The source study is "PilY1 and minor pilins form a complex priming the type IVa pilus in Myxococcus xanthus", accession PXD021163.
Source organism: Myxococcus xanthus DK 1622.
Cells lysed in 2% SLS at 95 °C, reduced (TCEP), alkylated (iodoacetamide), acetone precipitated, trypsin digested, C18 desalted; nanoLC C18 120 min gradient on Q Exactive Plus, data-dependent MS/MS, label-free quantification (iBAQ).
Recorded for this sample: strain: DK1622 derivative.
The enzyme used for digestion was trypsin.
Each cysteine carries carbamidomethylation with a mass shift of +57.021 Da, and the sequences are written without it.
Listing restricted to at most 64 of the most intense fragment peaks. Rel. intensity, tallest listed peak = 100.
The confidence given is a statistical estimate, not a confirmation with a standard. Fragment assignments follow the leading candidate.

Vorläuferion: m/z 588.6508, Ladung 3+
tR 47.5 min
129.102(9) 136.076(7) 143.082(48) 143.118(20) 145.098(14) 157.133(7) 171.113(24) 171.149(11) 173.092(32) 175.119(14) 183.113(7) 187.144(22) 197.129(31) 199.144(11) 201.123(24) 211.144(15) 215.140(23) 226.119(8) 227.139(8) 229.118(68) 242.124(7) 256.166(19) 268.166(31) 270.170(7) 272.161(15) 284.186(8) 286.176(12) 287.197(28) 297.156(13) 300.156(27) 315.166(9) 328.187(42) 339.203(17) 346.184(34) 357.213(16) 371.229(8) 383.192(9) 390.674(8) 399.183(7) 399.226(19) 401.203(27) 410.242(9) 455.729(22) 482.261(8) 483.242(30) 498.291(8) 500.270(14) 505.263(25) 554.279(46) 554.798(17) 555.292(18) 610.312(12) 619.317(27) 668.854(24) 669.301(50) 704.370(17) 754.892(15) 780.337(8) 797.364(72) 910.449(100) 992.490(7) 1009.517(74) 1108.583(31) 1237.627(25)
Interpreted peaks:
mz,ion
175.12,y1
346.18,y3
483.24,y4
242.12,y4^2+
554.28,y5
669.30,y6
797.36,y7
399.18,y7^2+
910.45,y8
455.73,y8^2+
1009.52,y9
505.26,y9^2+
1108.58,y10
554.80,y10^2+
1237.63,y11
619.32,y11^2+
668.85,y12^2+
704.37,y13^2+
754.89,y14^2+
143.08,b2
256.17,b3
357.21,b4
780.34,y7-NH3
390.67,y7-NH3^2+
992.49,y9-NH3
610.31,y11-H2O^2+
339.20,b4-H2O
410.24,b5-H2O
143.12,internal-AV-CO
145.10,internal-TA-CO
171.11,internal-AV
171.15,internal-VV-CO
173.09,internal-TA
187.14,internal-LT-CO
197.13,internal-LT-H2O
199.14,internal-VV
201.12,internal-VE-CO
215.14,internal-LT
229.12,internal-VE
268.17,internal-ALT-H2O
272.16,internal-TAV
286.18,internal-ALT
300.16,internal-AVE
328.19,internal-VEV
399.23,internal-AVEV
401.20,internal-TAVE
Sequence: AALTAVEVVLQDAHGNR (confident)
Mods: none; Precursor error: -1.1 ppm; Bonds covered: 14 of 16; Source protein: Bacterial Ig-like domain (Group 1)/fibronectin type III domain protein (MXAN_5837, Q1D049); Protein positions: 370-386; Species: Myxococcus xanthus